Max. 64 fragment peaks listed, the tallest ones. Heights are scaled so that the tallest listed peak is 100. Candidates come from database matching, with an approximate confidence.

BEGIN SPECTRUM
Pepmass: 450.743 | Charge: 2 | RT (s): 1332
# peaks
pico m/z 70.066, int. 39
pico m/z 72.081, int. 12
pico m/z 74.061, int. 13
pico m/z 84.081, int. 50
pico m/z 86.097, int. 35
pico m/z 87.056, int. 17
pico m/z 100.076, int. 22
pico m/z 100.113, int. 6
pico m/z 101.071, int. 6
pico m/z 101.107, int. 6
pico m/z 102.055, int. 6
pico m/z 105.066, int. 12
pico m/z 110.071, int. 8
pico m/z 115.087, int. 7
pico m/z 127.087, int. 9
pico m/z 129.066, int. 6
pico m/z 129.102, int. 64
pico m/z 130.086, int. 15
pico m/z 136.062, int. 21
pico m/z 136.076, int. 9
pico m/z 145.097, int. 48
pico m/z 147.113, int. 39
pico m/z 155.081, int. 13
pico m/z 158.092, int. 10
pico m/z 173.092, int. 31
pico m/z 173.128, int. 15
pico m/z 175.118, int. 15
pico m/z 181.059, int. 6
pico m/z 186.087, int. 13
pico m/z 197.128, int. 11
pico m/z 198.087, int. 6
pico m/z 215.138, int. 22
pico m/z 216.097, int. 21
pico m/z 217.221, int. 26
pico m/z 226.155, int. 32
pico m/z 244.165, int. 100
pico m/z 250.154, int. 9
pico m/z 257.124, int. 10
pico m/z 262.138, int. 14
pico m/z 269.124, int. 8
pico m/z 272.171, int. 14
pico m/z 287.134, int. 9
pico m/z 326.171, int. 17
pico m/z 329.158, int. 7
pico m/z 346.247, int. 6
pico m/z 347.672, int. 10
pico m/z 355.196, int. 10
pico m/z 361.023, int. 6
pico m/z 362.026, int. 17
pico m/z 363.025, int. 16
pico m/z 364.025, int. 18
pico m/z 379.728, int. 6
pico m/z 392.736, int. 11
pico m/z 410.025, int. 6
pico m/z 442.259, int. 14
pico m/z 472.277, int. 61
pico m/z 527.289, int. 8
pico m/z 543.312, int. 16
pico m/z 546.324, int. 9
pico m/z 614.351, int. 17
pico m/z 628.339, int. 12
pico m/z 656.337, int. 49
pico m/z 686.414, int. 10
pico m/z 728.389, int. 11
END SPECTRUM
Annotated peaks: 147.113 = y1; 262.138 = y2; 472.277 = y4; 543.312 = y5; 614.351 = y6; 728.389 = y7; 173.092 = b2; 287.134 = b3; 129.102 = y1-H2O; 130.086 = y1-NH3; 155.081 = b2-H2O; 269.124 = b3-H2O; 145.097 = a2; 257.124 = internal NAA; 326.171 = internal PLD; 70.066 = imm P; 74.061 = imm T; 84.081 = imm K-NH3; 86.097 = imm L/I; 87.056 = imm N; 101.107 = imm K
Proposed sequence: ATNAAPLDK
Probability correct: 0.99
Other candidates: nothing close
Modified residues: none; Formula: C38H65N11O14; Bond coverage: 6 of 8; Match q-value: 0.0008; From protein: Mediator of RNA polymerase II transcription subunit 1 (Med1, Q925J9); Residues: 194-202; Protein's organism: Mus musculus; Measured neutral mass: 899.471 Da

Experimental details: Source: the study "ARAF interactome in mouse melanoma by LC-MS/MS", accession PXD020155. Material from Mus musculus was analysed. Experimental condition: strain: NRAS-mutated mouse melanoma cells; material: cultured melanoma cells; medium: HAM F-12 with 10% fetal bovine serum; extract: anti-ARAF immunoprecipitation, on-bead tryptic digest. Digested with trypsin. The instrument in this experiment was Q Exactive HF-X; ions were fragmented by HCD.